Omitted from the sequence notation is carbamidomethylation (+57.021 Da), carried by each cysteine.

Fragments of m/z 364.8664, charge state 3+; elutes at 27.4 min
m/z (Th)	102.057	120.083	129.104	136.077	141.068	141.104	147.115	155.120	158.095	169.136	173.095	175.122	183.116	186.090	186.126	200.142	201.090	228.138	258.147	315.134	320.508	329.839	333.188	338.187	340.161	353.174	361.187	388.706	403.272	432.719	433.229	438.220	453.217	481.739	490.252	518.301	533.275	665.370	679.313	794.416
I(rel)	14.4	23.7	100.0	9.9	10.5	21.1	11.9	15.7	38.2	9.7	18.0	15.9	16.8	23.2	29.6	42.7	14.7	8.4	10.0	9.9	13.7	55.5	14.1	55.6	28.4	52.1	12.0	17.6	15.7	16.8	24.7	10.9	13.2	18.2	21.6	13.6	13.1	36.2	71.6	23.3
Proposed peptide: INAEFDKQK
Match confidence: firm
Chemical formula: C48H77N13O16
Calculated mass: 1091.5611 Da
Mass error: +14.8 ppm
Bonds covered: 7 of 8
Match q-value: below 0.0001
Taxon: Carnobacterium divergens
Neutral mass: 1091.577 Da
Identified fragments: y(1) at 147.115, y(3) at 403.272, y(4) at 518.301, y(5) at 665.370, y(5)^2 at 333.188, y(6) at 794.416, y(7)^2 at 433.229, y(8)^2 at 490.252, b(2) at 228.138, y(1)-18 at 129.104, y(2)-17 at 258.147, y(6)-18^2 at 388.706, y(8)-17^2 at 481.739, a(2) at 200.142, internal NAE at 315.134, imm(E) at 102.057, imm(F) at 120.083

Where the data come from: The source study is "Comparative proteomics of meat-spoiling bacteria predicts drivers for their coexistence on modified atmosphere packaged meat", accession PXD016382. The sample: material: bacterial cells; medium: meat simulation medium; time: exponential growth phase. enzyme=trypsin. Tandem mass spectra were obtained on Q Exactive HF-X by means of HCD fragmentation.